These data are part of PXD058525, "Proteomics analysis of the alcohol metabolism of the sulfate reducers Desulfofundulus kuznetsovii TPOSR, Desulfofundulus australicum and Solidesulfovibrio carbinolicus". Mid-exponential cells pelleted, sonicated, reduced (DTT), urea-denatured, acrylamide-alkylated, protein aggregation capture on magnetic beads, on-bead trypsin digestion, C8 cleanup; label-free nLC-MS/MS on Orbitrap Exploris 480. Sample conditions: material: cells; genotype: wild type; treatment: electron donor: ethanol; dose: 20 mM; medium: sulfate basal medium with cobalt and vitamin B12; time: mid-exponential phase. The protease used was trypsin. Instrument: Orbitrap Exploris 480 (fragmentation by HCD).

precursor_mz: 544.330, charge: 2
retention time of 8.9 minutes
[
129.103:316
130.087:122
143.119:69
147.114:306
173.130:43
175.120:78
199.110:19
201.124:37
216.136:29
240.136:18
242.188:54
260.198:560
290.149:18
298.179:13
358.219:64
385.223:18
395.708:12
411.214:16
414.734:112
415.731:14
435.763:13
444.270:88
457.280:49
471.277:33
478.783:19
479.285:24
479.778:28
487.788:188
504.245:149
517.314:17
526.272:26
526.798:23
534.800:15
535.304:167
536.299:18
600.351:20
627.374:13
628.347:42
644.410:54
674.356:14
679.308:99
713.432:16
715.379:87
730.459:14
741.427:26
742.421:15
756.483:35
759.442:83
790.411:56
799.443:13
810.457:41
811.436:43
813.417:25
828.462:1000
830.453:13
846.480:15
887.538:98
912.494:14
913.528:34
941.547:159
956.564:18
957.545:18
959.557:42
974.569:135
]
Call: LSKDRLDIK
Probability: 99%
Mods: none
Monoisotopic mass: 1086.6397 Da
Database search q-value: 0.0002
Protein match: Lon protease (lon, A0A4P6HPL7)
Neutral mass: 1086.645 Da
Stretches of unproven order: none
Ions assigned:
[
129.103:316 = y1-H2O
130.087:122 = y1-NH3
143.119:69 = n/a
147.114:306 = y1
173.130:43 = a2
175.120:78 = n/a
199.110:19 = n/a
201.124:37 = b2
216.136:29 = internal-SK
240.136:18 = n/a
242.188:54 = y2-H2O
260.198:560 = y2
290.149:18 = n/a
298.179:13 = n/a
358.219:64 = n/a
385.223:18 = internal-DRL
395.708:12 = n/a
411.214:16 = n/a
414.734:112 = b7++
415.731:14 = n/a
435.763:13 = y7-NH3++
444.270:88 = y7++
457.280:49 = n/a
471.277:33 = b8++
478.783:19 = y8-H2O++
479.285:24 = n/a
479.778:28 = n/a
487.788:188 = y8++
504.245:149 = n/a
517.314:17 = n/a
526.272:26 = n/a
526.798:23 = n/a
534.800:15 = n/a
535.304:167 = n/a
536.299:18 = n/a
600.351:20 = b5
627.374:13 = n/a
628.347:42 = n/a
644.410:54 = y5
674.356:14 = n/a
679.308:99 = n/a
713.432:16 = b6
715.379:87 = n/a
730.459:14 = n/a
741.427:26 = y6-H2O
742.421:15 = y6-NH3
756.483:35 = n/a
759.442:83 = y6
790.411:56 = n/a
799.443:13 = n/a
810.457:41 = b7-H2O
811.436:43 = b7-NH3
813.417:25 = n/a
828.462:1000 = b7
830.453:13 = n/a
846.480:15 = n/a
887.538:98 = y7
912.494:14 = n/a
913.528:34 = n/a
941.547:159 = b8
956.564:18 = y8-H2O
957.545:18 = y8-NH3
959.557:42 = n/a
974.569:135 = y8
]